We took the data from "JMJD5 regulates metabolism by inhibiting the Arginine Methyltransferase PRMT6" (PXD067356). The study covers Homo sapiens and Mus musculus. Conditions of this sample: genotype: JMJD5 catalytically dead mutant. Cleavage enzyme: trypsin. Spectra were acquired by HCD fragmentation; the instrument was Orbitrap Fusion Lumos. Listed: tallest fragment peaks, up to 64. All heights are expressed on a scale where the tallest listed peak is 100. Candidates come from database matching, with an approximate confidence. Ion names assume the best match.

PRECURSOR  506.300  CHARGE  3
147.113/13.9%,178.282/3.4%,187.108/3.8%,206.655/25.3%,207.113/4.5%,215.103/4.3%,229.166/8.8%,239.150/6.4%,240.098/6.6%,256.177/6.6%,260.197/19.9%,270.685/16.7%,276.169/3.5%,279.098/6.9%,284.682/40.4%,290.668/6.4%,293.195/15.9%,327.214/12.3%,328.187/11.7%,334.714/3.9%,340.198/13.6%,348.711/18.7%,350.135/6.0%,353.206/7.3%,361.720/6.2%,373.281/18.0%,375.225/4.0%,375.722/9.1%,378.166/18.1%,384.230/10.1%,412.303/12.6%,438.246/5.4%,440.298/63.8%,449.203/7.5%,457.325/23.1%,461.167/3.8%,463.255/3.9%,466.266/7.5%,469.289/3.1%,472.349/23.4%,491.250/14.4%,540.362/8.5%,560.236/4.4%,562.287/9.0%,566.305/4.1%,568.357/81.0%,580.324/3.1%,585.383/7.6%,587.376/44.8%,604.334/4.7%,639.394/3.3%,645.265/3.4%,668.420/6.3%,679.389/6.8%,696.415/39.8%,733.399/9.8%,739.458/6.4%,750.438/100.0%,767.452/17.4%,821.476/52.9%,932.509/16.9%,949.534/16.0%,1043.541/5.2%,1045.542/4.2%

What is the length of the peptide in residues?
Peptide length = 13 residues.

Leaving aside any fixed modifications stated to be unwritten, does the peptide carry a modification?
Negative.

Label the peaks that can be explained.
y1 +K 147.11, y2 +I 260.20, y3 +L 373.28, y4 +V 472.35, y5 +D 587.38, y6 +Y 750.44, y6++ 375.72, y7 +A 821.48, y8 +Q 949.53, b2 +VR 256.18, b3 +A 327.21, b4 +L 440.30, b5 +Q 568.36, b5++ 284.68, b6 +Q 696.42, b6++ 348.71, b7 +A 767.45, b7++ 384.23, b9 +YD 1045.54, y8-NH3 932.51, y8-H2O++ 466.27, b2-NH3 239.15, b5-NH3++ 276.17, b6-NH3 679.39, b6-NH3++ 340.20, b7-H2O++ 375.23, a4 412.30, a5 540.36, a6 668.42, a7 739.46, int(DV-CO) 187.11, int(DV) 215.10, int(YD) 279.10, int(DVL) 328.19, int(AYD) 350.14, int(YDV) 378.17, int(AYDV) 449.20, int(RALQ) 469.29, int(YDVL) 491.25

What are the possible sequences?
VRALQQAYDVLIK
Posterior probability: 99%
Next best: n/a